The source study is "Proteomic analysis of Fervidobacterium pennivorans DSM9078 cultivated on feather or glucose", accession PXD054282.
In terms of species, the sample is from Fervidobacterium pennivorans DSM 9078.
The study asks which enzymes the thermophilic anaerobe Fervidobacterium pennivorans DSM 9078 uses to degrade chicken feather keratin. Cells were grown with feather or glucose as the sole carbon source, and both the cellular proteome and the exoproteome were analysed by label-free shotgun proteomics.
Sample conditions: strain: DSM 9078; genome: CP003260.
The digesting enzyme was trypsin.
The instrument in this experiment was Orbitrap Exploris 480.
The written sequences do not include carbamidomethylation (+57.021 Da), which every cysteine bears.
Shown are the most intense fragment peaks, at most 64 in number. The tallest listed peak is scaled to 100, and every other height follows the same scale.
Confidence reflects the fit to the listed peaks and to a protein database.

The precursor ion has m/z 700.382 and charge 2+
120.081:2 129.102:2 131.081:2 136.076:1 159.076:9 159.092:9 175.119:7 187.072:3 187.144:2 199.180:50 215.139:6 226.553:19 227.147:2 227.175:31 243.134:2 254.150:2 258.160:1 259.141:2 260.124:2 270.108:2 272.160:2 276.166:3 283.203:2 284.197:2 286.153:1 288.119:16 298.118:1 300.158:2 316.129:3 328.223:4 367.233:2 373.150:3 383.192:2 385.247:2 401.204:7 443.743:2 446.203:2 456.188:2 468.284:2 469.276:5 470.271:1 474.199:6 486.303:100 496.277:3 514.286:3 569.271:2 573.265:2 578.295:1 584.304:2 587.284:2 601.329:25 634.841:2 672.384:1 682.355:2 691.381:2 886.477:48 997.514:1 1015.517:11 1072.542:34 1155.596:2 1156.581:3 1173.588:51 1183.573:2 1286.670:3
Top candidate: LLTGEWVDPITR (99%)
Modifications: none
Molecular formula: C64H102N16O19
Theoretical neutral mass: 1398.7507 Da
Intensity explained: 89%
Cleavages seen: 9 of 11
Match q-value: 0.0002
Taxon: Fervidobacterium pennivorans
Measured neutral mass: 1398.749 Da
Order not fixed by the main ion series: W6-V7, P9-I10
Fragment matches: 131.081 -> TG-CO internal; 159.076 -> TG internal; 159.092 -> immonium W; 175.119 -> y1+; 187.072 -> GE internal; 187.144 -> LT-CO internal; 199.180 -> a2+; 215.139 -> LT internal; 227.175 -> b2+; 254.150 -> LTG-H2O internal; 258.160 -> WV-CO internal; 259.141 -> y2-NH3+; 270.108 -> TGE-H2O internal; 272.160 -> LTG internal; 276.166 -> y2+; 286.153 -> WV internal; 288.119 -> TGE internal; 298.118 -> EW-H2O internal; 316.129 -> EW internal; 328.223 -> b3+; 367.233 -> b4-H2O+; 373.150 -> GEW internal; 385.247 -> b4+; 401.204 -> LTGE internal; 443.743 -> y7++; 469.276 -> y4-NH3+; 474.199 -> TGEW internal; 486.303 -> y4+; 496.277 -> b5-H2O+; 514.286 -> b5+; 578.295 -> y10-H2O++; 584.304 -> y5-NH3+; 601.329 -> y5+; 634.841 -> y11-H2O++; 682.355 -> b6-H2O+; 691.381 -> precursor-H2O++; 886.477 -> y7+; 997.514 -> y8-H2O+; 1015.517 -> y8+; 1072.542 -> y9+; 1173.588 -> y10+; 1286.670 -> y11+